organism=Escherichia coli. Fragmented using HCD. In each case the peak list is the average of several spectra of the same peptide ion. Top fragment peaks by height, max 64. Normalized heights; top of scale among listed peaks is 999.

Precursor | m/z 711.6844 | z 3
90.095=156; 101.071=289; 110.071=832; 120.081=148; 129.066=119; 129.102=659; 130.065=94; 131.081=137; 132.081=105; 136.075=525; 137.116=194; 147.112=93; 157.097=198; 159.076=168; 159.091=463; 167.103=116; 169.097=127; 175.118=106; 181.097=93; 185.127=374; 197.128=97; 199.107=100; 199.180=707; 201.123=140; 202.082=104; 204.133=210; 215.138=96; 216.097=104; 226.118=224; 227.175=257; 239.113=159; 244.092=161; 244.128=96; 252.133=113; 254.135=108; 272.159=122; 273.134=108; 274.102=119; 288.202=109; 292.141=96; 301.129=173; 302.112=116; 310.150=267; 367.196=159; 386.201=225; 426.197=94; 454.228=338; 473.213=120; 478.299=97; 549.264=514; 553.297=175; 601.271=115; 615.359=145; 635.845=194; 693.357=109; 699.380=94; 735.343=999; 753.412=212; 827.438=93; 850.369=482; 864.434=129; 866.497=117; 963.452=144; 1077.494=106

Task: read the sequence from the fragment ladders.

Neutral precursor mass: 2132.031 Da, from m/z 711.6844 at charge 3+.

y series, read from the C-terminus, beginning at water plus a proton (19.018):
y1 185.127: +166.109 = R(+10.01)
y2 272.159: +87.032 = S
y3 386.201: +114.042 = N
y4 549.264: +163.063 = Y
y5 735.343: +186.079 = W
y6 850.369: +115.026 = D
y7 963.452: +113.083 = L/I
y8 1077.494: +114.042 = N
Subtract the last y ion from the whole peptide (MH+): 1055.54 = an unassigned stretch

For the b series, read from the N-terminus and start from a proton (1.007):
b2 227.175: +226.168 = a gap consistent with L/I + L/I
b ion 699.380: +472.205 = an unassigned stretch
b ion 827.438: +128.058 = Q

Joining the ladders at b 827.438 and y 1077.494: 229.11 = a gap that may be Q + T (this step gives no order)

The steps fix [226.168][472.205]Q[229.11]NLDWYNSR(+10), where a mass stands for residues that they leave open. Any L could be I.

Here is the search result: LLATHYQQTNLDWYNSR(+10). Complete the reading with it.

226.168: LL, 226.168 by calculation
472.205: ATHY, 472.207 by calculation
229.11: QT, 229.106 by calculation
Its calculated mass is 2132.031 Da, and the precursor gives 2132.031.

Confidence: 99%
Matched peaks: y5+ 735.343, Imm-H 110.071, a2+ 199.180, Imm-Y 136.075, y4+ 549.264, y6+ 850.369, Imm-W 159.091, y1+ 185.127, Imm-Q 101.071, int. ATH 310.150, b2+ 227.175, y3+ 386.201, int. HY 301.129, int. TH 239.113, y7+ 963.452, y2+ 272.159, int. ATHY 473.213, int. DW 302.112, int. HY-CO 273.134, y8+ 1077.494, int. TN 216.097, int. NS 202.082, int. ATH-H2O 292.141, b6+ 699.380, b7+ 827.438